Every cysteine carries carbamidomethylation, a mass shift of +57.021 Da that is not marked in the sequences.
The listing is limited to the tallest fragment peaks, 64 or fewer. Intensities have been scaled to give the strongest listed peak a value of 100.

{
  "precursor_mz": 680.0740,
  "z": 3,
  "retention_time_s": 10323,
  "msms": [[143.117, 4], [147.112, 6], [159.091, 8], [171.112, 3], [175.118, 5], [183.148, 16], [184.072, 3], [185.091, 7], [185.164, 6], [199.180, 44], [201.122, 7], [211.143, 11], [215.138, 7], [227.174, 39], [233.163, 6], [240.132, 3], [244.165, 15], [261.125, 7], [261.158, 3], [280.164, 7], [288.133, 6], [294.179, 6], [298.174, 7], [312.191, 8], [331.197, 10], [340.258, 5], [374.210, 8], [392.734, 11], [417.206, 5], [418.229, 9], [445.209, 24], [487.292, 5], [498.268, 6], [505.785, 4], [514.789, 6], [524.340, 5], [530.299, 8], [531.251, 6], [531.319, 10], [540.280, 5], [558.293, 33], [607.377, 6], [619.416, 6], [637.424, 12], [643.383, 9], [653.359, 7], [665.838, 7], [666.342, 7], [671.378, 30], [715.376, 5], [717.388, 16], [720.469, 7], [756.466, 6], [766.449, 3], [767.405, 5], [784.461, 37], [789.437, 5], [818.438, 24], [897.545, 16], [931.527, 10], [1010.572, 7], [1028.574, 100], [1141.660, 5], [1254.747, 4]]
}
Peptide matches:
- IILPSLM[+15.9949]LLPLTWLSSPK	very strong
Modified residues: oxidation on M7; Calculated monoisotopic mass: 2037.1948 Da; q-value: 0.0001
Ions assigned:
y_1 147.112
immonium W 159.091
int(LP-CO) 183.148
int(PS) 185.091
a_2 199.180
int(SL) 201.122
int(LP) 211.143
int(LT) 215.138
b_2 227.174
y_2 244.165
int(LM[+15.9949]) 261.125
int(LPS-H2O) 280.164
int(TW) 288.133
int(PLT-H2O) 294.179
int(LPS) 298.174
int(PLT) 312.191
y_3 331.197
b_3 340.258
int(LM[+15.9949]L) 374.210
y_4 418.229
int(PSLM[+15.9949]) 445.209
int(LM[+15.9949]LL) 487.292
int(PLTW) 498.268
y_9-H2O++ 505.785
y_9++ 514.789
b_5 524.340
y_5 531.319
int(PSLM[+15.9949]L) 558.293
b_6-H2O 619.416
b_6 637.424
int(PSLM[+15.9949]LL) 671.378
y_6 717.388
a_7 756.466
b_7-H2O 766.449
b_7 784.461
y_7 818.438
b_8 897.545
y_8 931.527
y_9-H2O 1010.572
y_9 1028.574
y_10 1141.660
y_11 1254.747

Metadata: Organism: Mus musculus. Sample conditions: genotype: wild type. Enzymatic digestion was performed using trypsin. Setup: Q Exactive Plus, HCD.